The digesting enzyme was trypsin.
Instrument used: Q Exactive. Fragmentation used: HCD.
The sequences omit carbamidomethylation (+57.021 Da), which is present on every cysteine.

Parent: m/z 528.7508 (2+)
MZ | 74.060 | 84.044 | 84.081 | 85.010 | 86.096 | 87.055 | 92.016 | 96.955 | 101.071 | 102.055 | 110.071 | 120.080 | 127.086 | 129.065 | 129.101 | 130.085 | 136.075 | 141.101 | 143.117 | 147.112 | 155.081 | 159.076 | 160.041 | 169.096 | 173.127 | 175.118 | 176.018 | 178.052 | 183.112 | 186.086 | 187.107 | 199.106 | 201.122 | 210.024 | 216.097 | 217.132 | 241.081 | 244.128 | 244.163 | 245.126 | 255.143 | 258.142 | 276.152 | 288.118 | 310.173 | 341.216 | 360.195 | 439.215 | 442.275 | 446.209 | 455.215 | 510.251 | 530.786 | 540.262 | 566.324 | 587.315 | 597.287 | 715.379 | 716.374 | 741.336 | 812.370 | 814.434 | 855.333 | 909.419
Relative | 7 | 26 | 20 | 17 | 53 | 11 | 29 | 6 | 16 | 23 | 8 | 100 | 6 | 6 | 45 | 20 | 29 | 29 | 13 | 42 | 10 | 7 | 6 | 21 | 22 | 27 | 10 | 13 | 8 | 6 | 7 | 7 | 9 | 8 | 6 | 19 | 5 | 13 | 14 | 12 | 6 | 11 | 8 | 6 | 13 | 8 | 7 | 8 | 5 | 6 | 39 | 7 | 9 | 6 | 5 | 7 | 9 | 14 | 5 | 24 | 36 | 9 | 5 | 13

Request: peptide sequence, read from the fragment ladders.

The uncharged mass of the precursor at m/z 528.7508 (2+) is 1055.487 Da.

y series, C-terminal residue first, counted from water plus a proton (19.018):
y1 147.112: +128.094 = K
y2 276.152: +129.040 = E
y3 439.215: +163.063 = Y
y4 540.262: +101.047 = T
y6 741.336: +201.074 = a gap that fits N + S (order open)
y7 812.370: +71.034 = A
y8 909.419: +97.049 = P
Delta mass, final y ion to intact peptide (MH+): 147.08 = F

That gives FPA<201.074>TYEK; these steps do not settle the rest.

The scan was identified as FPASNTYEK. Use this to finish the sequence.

The gap of 201.074 is SN, calculated 201.075.
The whole peptide comes to 1055.492 Da, against 1055.487 measured.

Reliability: 0.99
Ions assigned:
mz,ion
147.11,y1
276.15,y2
439.22,y3
540.26,y4
741.34,y6
812.37,y7
909.42,y8
455.22,y8++
245.13,b2
129.10,y1-H2O
130.09,y1-NH3
258.14,y2-H2O
446.21,y8-H2O++
217.13,a2
74.06,immonium T
84.04,immonium E-H2O
84.08,immonium K-NH3
87.06,immonium N
102.06,immonium E
120.08,immonium F
136.08,immonium Y